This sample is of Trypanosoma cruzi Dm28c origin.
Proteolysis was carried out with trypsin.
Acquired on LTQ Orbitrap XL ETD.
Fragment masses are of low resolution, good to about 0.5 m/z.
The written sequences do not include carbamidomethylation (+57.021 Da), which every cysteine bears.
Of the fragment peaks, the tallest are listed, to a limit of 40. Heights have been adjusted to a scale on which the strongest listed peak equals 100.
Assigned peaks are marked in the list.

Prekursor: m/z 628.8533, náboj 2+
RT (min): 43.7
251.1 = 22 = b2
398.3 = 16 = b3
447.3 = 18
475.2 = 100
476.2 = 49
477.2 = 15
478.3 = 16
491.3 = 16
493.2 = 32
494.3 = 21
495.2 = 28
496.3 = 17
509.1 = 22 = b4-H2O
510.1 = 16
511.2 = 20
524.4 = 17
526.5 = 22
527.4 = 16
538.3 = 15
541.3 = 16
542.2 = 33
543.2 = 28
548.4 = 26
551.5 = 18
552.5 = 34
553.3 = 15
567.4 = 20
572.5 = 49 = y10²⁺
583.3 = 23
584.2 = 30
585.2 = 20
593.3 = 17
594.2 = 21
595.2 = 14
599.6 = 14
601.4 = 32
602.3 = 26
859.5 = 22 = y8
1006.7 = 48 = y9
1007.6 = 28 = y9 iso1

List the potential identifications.
LHFEQLIGTAK (confident, 99%)

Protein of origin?
Regulatory subunit of protein kinase a-like protein (TCDM_02777, V5DLV2), residues 498 to 508.

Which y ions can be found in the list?
y8, y9 and y10.